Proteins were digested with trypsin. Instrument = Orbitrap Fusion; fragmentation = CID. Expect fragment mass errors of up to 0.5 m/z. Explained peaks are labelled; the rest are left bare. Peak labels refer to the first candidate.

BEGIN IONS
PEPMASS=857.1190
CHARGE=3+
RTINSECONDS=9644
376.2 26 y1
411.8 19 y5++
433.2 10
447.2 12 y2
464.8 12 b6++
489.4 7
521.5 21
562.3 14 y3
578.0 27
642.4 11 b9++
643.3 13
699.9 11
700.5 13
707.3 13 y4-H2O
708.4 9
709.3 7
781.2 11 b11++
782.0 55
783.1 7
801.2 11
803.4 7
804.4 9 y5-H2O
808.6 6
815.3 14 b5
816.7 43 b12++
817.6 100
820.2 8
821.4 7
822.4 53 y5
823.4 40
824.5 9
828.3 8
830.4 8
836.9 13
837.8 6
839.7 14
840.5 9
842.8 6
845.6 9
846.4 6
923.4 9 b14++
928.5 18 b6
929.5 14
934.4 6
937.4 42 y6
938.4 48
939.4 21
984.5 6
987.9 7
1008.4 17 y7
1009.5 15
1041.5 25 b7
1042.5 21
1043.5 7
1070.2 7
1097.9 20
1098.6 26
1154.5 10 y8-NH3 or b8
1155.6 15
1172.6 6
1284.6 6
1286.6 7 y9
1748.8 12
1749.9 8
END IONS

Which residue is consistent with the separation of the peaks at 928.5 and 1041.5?
They sit 113.0 apart, and that matches leucine or isoleucine (L/I) (residue mass 113.1).

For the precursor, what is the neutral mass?
2568.335 Da, obtained as 3 × (m/z − 1.00728).

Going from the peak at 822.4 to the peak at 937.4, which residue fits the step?
It works out to 115.0, which fits aspartate (D) (residue mass 115.0).

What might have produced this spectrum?
[+229.1629]-QQETVIILEDYADPYDAK[+229.1629]
Estimated probability: 0.99
Could also be: n/a

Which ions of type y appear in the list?
y1, y2, y3, y5, y6, y7 and y9.

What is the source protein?
SH2 domain-containing adapter protein E (SHE, Q5VZ18), residues 194 to 211.

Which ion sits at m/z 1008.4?
Identity of m/z 1008.4: y7 - the last 7 residues (ADPYDAK), charge 1+.

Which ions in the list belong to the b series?
b5, b6, b7, b9, b11, b12 and b14.